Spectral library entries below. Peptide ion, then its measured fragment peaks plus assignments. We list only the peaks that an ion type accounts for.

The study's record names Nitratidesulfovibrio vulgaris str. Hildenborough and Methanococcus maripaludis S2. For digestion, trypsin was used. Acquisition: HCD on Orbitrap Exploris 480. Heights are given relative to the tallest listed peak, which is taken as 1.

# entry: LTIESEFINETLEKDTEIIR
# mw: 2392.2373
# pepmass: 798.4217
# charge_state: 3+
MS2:
102.055   0.158 <E immonium>
120.081   0.239 <F immonium>
175.119   0.133 <y1>
187.144   0.509 <a2>
197.129   0.223 <b2-H2O>
215.139   0.622 <b2>
217.083   0.095 <internal ES>
243.136   0.177 <internal IE>
310.213   0.199 <b3-H2O>
631.376   0.105 <y5>
730.888   0.213 <y12++>
746.404   0.125 <y6>
787.424   0.266 <y13++>
860.963   0.266 <y14++>
874.498   0.136 <y7>
925.483   0.257 <y15++>
959.996   0.126 <y16-H2O++>
968.998   0.901 <y16++>
1003.538   0.180 <y8>
1024.520   0.209 <y17-H2O++>
1025.005   0.156 <y17-NH3++>
1033.521   1.000 <y17++>
1090.072   0.514 <y18++>
1116.626   0.171 <y9>
1140.602   0.178 <y19++>
1217.679   0.163 <y10>
1460.771   0.204 <y12>
END
P(correct): 0.99

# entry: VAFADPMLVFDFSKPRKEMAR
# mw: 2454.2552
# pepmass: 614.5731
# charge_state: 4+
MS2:
104.053   0.141 <M immonium>
120.081   0.879 <F immonium>
143.118   0.491 <a2>
171.113   0.438 <b2>
175.120   0.090 <y1>
185.165   0.151 <internal LV-CO>
191.118   0.370 <internal AF-CO>
201.106   0.090 <internal PM-CO>
213.160   0.062 <internal LV>
219.113   0.290 <internal AF>
229.101   0.132 <internal PM>
318.182   0.063 <b3>
334.141   0.205 <internal FAD>
342.186   0.124 <internal PML>
344.129   0.080 <internal DPM>
457.215   0.066 <internal DPML>
504.599   0.084 <y12+++>
551.814   0.080 <y9++>
625.347   0.439 <y10++>
651.347   0.757 <y16+++>
682.859   0.290 <y11++>
689.689   0.235 <y17+++>
713.365   0.072 <y18+++>
732.346   0.174 <b7>
756.395   1.000 <y12++>
762.395   0.087 <y19+++>
805.929   0.963 <y13++>
845.424   0.110 <b8>
862.471   0.752 <y14++>
927.991   0.339 <y15++>
976.518   0.759 <y16++>
1034.041   0.255 <y17++>
1069.549   0.191 <y18++>
END
P(correct): 0.99

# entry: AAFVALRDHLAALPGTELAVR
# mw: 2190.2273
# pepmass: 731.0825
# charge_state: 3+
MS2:
102.055   0.020 <E immonium>
110.072   0.048 <H immonium>
115.087   0.025 <a2>
120.081   0.100 <F immonium>
143.082   0.024 <b2>
143.118   0.037 <internal VA-CO>
171.113   0.040 <internal VA>
175.119   0.059 <y1>
185.129   0.021 <internal AL>
243.134   0.023 <internal EL>
290.151   0.069 <b3>
389.220   0.030 <b4>
412.735   0.038 <y8-H2O++>
421.742   0.210 <y8++>
458.310   0.034 <y4>
478.282   0.028 <y9++>
491.269   0.260 <b9++>
547.811   0.305 <b10++>
574.325   0.022 <b11-H2O++>
583.330   0.500 <b11++>
587.358   0.019 <y5>
618.849   0.571 <b12++>
675.391   0.066 <b13++>
745.428   0.123 <y7>
825.453   0.026 <y8-NH3>
842.477   1.000 <y8>
866.509   0.028 <y16++>
902.021   0.103 <y17++>
951.555   0.070 <y18++>
955.559   0.088 <y9>
981.530   0.127 <b9>
1025.086   0.048 <y19++>
1026.599   0.114 <y10>
1097.636   0.130 <y11>
1321.772   0.031 <a13>
1349.775   0.081 <b13>
END
P(correct): 0.90